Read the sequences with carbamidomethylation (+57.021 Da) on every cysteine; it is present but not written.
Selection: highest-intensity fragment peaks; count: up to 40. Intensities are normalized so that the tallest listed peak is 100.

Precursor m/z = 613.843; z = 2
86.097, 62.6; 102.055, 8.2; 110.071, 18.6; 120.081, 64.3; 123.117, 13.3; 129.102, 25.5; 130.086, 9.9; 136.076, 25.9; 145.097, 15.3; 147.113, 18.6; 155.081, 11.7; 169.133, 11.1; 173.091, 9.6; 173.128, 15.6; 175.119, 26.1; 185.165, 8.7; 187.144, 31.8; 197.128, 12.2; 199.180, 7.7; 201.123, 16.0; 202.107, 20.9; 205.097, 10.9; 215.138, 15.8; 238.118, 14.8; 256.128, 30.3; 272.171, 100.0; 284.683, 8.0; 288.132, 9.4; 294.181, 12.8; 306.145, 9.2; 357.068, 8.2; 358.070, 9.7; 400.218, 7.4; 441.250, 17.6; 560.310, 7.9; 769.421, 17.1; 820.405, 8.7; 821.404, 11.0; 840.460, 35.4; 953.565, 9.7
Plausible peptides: {"ATTLATNIFFK": 0.99}
PTMs: none
Formula: C58H91N13O16
Monoisotopic mass: 1225.6707 Da
Explained intensity: 43%
Bonds covered: 6 of 10
Measured neutral mass: 1225.671 Da
Marked peaks: 86.097: imm L/I, 120.081: imm F, 129.102: y1-H2O+, 130.086: y1-NH3+, 145.097: a2+, 147.113: y1+, 155.081: b2-H2O+, 173.091: b2+, 256.128: b3-H2O+, 294.181: y2+, 400.218: int LATN, 441.250: y3+, 769.421: y6+, 840.460: y7+

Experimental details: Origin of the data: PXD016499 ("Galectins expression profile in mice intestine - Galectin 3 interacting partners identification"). Sample: Mus musculus. Experimental condition: strain: C57BL/6; material: jejunum enterocytes. Peptides were generated by digestion with trypsin. Precursor fragmentation: HCD.